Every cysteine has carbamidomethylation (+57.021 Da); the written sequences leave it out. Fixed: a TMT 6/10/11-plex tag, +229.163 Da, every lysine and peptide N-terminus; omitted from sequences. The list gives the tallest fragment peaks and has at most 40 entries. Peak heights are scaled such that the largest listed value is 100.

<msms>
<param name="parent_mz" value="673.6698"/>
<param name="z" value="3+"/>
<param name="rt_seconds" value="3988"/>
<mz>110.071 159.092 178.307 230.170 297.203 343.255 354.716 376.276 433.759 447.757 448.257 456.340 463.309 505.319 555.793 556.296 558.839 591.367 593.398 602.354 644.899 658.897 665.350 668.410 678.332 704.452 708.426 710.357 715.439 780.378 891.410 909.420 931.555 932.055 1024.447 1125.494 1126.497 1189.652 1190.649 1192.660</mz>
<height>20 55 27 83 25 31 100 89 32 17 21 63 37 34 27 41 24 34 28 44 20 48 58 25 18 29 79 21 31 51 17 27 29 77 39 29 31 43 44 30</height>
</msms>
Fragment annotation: 376.276 y1 +K | 505.319 y2 +E | 665.350 y3 +C | 780.378 y4 +D | 909.420 y5 +E | 1024.447 y6 +D | 1125.494 y7 +T | 343.255 b1 +I | 456.340 b2 +L | 593.398 b3 +H | 297.203 b3^2 | 708.426 b4 +D | 354.716 b4^2 | 447.757 b5^2 +W | 555.793 b7^2 +TD | 891.410 y5-H2O | 110.071 immonium H | 159.092 immonium W | 230.170 cleaved tag | 1126.497 y7 isotope
Sequences that fit:
- ILHDWTDEDCEK (99%)
PTMs: only the fixed ones
Precursor mass error: +2.7 ppm
Intensity explained: 57%
Bonds covered: 11 of 11
From protein: Indole glucosinolate O-methyltransferase 5 (IGMT5, Q9SRD4)
Position in protein: 268-279
Order not fixed by the main ion series: none

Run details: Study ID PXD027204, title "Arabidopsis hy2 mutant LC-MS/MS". This one is from Arabidopsis thaliana. The study asks how the phytochromobilin synthase gene HY2 takes part in the salt stress response of Arabidopsis. Seedlings of wild type (Col-4) and the hy2 mutant were treated with 200 mM NaCl or water (mock) for 5 h. Proteins were compared by TMT6-labelled quantitative proteomics with peptide pre-fractionation. Seedlings lysed in urea/SDS buffer, FASP digestion, TMT6 labelling, offline pre-fractionation on Ultimate 3000, nano-LC-MS/MS on Orbitrap Fusion Lumos with EASY-nLC; Proteome Discoverer 2.1 and Scaffold Q+. Sample details: strain: Col-4; material: seedlings; genotype: wild type; medium: half-strength Murashige and Skoog, 1% sucrose, agar; fraction: 5. For digestion, trypsin was used. Instrument: Orbitrap Fusion Lumos, HCD.